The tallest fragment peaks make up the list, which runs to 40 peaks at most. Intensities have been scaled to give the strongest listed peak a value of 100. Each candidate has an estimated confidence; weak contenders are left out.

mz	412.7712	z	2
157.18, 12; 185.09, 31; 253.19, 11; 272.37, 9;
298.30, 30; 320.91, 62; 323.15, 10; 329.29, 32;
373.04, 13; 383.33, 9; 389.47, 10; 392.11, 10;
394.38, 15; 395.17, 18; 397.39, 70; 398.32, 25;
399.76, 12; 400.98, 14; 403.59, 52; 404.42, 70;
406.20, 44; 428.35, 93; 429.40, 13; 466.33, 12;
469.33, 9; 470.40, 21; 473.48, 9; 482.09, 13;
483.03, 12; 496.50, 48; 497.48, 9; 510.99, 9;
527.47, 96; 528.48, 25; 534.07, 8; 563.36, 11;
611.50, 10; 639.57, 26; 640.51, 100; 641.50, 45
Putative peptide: ALLVVPGR (99%)
Modifications: none
Formula: C38H69N11O9
Calculated monoisotopic mass: 823.5280 Da
Precursor error: -0.2 ppm
Protein: Alpha/beta hydrolase fold-3 domain-containing protein (SELMODRAFT_122894, D8SQP5)
Location: 266-273
Organism: Selaginella moellendorffii
Order not shown by the fragments: A1-L2, P6-R8
Labelled peaks: 157.18: a2 or y1-H2O, 185.09: b2, 298.30: b3, 320.91: y6²⁺, 329.29: y3, 397.39: b4, 398.32: b4+i, 403.59: parent-H2O²⁺, 428.35: y4, 429.40: y4+i, 496.50: b5, 497.48: b5+i, 527.47: y5, 528.48: y5+i, 640.51: y6, 641.50: y6+i

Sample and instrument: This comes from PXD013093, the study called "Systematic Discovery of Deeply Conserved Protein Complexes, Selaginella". The sample was sourced from Selaginella moellendorffii. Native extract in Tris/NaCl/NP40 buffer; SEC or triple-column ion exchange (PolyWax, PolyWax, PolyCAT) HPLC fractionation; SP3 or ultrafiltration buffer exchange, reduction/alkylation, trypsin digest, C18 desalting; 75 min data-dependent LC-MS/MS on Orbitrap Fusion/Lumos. The sample: run type: fraction series; material: green tissue; extract: native protein extract, size exclusion chromatography; fraction: SEC fraction 26. The protease here was trypsin. The data come from Orbitrap Fusion Lumos. Fragment tolerance: 0.5 m/z.